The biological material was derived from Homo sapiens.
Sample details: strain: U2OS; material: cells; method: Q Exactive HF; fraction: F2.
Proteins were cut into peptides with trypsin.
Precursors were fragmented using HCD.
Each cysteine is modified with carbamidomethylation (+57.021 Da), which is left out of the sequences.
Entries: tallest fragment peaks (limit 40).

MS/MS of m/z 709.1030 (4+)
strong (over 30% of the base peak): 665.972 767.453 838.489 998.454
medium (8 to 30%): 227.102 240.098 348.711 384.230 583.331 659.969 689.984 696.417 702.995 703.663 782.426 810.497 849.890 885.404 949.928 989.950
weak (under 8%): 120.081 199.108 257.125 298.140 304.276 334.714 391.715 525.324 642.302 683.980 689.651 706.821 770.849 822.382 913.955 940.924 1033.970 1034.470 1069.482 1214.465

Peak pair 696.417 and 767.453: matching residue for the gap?
With a residue mass of 71.037, alanine (A) matches the gap of 71.036.

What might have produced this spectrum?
{"RQLQGLAAPEAGTQEEQEDQEPRPR": "confident"}

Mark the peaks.
PE-CO internal at 199.108, PE internal at 227.102, APE internal at 298.140, b6^2+ at 348.711, b7^2+ at 384.230, y6^2+ at 391.715, y4 at 525.324, b5 at 583.331, y10^2+ at 642.302, y17^3+ at 665.972, y18^3+ at 689.651, y18^3+ M+1 at 689.984, b6 at 696.417, y11^2+ at 706.821, b7 at 767.453, y12^2+ at 770.849, y6 at 782.426, a8 at 810.497, b8 at 838.489, y14^2+ at 849.890, y15^2+ at 885.404, y16-H2O^2+ at 940.924, y16^2+ at 949.928, y17^2+ at 998.454, y18^2+ at 1033.970, y18^2+ M+1 at 1034.470, y19^2+ at 1069.482

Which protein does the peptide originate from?
Cytosolic endo-beta-N-acetylglucosaminidase (ENGASE, Q8NFI3), residues 18 to 42.

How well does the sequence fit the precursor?
By calculation the m/z is 709.1010, which means an error of +2.8 ppm.